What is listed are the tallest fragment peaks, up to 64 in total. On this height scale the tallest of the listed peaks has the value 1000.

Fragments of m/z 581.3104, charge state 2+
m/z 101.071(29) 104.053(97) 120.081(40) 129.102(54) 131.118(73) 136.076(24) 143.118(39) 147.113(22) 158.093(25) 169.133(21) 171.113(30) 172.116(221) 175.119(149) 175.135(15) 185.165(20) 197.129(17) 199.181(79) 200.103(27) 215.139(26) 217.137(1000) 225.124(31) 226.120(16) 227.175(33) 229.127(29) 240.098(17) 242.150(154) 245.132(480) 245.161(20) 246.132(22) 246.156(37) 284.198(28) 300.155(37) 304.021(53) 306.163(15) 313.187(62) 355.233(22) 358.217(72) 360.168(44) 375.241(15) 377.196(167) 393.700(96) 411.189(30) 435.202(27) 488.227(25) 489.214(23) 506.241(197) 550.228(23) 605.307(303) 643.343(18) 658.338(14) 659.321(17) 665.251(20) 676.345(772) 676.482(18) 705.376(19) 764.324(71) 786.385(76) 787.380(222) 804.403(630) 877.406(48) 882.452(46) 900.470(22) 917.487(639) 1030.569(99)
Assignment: MLLQAVEMAR (confidence 99%)
Molecular formula: C49H88N14O14S2
Theoretical neutral mass: 1160.6046 Da
Share of listed intensity explained: 84%
Cleavages seen: 9 of 9
Ions assigned: 101.07 -> immonium Q, 104.05 -> immonium M, 143.12 -> AV-CO internal, 158.09 -> y1-NH3, 171.11 -> AV internal, 175.12 -> y1, 199.18 -> LL-CO internal, 200.10 -> QA internal, 217.14 -> a2, 227.18 -> LL internal, 229.13 -> y2-NH3, 242.15 -> LQ internal, 245.13 -> b2, 246.16 -> y2, 300.16 -> AVE internal, 313.19 -> LQA internal, 355.23 -> LLQ internal, 358.22 -> b3, 360.17 -> y3-NH3, 377.20 -> y3, 393.70 -> y7-H2O++, 488.23 -> y4-H2O, 489.21 -> y4-NH3, 506.24 -> y4, 605.31 -> y5, 658.34 -> y6-H2O, 659.32 -> y6-NH3, 676.35 -> y6, 786.39 -> y7-H2O, 787.38 -> y7-NH3, 804.40 -> y7, 917.49 -> y8, 1030.57 -> y9

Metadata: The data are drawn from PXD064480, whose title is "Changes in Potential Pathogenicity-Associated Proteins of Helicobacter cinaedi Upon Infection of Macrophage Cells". Sample from Helicobacter cinaedi CCUG 18818 = ATCC BAA-847. Proteome of Helicobacter cinaedi strain BAA-847 was profiled under standard culture conditions and after 24 h infection of M1-type macrophages derived from donor blood, to find proteins linked to pathogenicity and foam cell formation. Sample details: strain: ATCC BAA-847. Proteins were subjected to digestion with trypsin. Data were collected on Q Exactive HF.